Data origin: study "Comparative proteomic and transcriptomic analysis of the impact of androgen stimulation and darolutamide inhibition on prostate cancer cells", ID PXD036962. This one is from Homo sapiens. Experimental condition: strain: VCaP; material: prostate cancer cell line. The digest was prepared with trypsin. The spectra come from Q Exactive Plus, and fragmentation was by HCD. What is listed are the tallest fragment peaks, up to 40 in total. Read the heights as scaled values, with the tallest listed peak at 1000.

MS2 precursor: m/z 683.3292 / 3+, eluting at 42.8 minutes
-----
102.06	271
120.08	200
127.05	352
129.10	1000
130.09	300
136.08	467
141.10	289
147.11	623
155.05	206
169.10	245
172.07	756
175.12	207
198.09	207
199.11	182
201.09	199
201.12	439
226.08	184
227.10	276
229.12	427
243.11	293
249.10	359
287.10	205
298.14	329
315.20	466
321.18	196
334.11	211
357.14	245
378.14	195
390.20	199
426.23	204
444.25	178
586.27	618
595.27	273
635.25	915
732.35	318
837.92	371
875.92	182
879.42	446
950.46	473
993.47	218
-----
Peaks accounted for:
102.06,imm(E)
129.10,y1-H2O
130.09,y1-NH3
141.10,a2
147.11,y1
169.10,b2
298.14,b3
321.18,y3
875.92,y17^2
993.47,y9
Match: APEAAVSEDGKSDDELLSSK (90%)
Mods: none
Share of listed intensity explained: 27%
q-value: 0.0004
Protein match: Neuron navigator 1 (NAV1, Q8NEY1)